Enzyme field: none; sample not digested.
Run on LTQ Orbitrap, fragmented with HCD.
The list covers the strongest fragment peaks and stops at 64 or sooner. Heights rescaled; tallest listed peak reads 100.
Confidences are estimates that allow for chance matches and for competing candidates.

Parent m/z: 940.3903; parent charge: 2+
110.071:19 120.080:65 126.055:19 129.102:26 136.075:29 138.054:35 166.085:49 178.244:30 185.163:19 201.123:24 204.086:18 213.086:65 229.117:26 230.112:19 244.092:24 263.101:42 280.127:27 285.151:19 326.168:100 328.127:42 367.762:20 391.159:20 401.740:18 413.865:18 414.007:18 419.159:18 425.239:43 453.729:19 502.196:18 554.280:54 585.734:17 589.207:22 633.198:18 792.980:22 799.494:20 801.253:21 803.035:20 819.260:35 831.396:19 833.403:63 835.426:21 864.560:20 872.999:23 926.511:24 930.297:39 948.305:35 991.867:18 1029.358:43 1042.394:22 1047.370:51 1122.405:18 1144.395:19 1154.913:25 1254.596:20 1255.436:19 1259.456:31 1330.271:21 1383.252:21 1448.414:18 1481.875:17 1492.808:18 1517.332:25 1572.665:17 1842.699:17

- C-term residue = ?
  Phenylalanine, i.e. F.

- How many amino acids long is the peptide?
  Residues: 17.

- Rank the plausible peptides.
  ATGEDDDDEVPDLVENF
Confidence: confident

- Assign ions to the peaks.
  166.085	y1
280.127	y2
833.403	y7
230.112	b3
589.207	b6
819.260	b8
948.305	b9
1047.370	b10
1259.456	b12
263.101	y2-NH3
391.159	y3-H2O
801.253	b8-H2O
930.297	b9-H2O
1029.358	b10-H2O
326.168	internal EVP
425.239	internal VPDL
554.280	internal PDLVE
120.080	F immonium

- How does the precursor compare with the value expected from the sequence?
  The error is +0.9 ppm, given a calculated m/z of 940.3894.

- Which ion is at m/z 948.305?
  The annotation at m/z 948.305 is b9, which stands for the first 9 residues (ATGEDDDDE), charge 1+.

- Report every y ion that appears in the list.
  y1, y2 and y7.